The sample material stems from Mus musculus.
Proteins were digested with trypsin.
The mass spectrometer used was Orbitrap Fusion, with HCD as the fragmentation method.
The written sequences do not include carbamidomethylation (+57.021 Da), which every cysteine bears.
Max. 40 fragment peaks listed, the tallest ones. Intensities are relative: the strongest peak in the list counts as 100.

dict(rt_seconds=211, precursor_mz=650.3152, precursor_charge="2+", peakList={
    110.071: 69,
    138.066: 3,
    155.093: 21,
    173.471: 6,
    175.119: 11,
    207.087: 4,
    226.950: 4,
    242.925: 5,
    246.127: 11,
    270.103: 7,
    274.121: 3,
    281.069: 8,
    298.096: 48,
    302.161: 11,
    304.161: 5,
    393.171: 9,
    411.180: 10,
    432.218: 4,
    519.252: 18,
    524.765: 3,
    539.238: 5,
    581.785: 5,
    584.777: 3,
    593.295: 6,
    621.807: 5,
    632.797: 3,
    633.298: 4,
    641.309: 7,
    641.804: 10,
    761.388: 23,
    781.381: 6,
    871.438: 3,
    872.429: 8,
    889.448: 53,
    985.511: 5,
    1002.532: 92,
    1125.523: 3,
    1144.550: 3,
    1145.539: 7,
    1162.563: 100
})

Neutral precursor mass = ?
1298.616 Da, from (m/z − 1.00728) × 2.

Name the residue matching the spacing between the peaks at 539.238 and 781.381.
The difference is 242.143, which corresponds to lysine (K) with a diglycine remnant of ubiquitin, residue mass 242.138.

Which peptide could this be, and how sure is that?
HCIQK(gg)SQER (99%)

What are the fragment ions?
immonium H: 110.071
y1: 175.119
internal-CI-CO: 246.127
a2: 270.103
internal-CI: 274.121
b2: 298.096
y2: 304.161
b3-H2O: 393.171
b3: 411.180
y3: 432.218
y4: 519.252
b4: 539.238
y8++: 581.785
parent-H2O++: 641.309
parent-NH3++: 641.804
y5: 761.388
b5: 781.381
y6-H2O: 871.438
y6-NH3: 872.429
y6: 889.448
y7-NH3: 985.511
y7: 1002.532
y8-H2O: 1144.550
y8-NH3: 1145.539
y8: 1162.563

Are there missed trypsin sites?
No missed sites.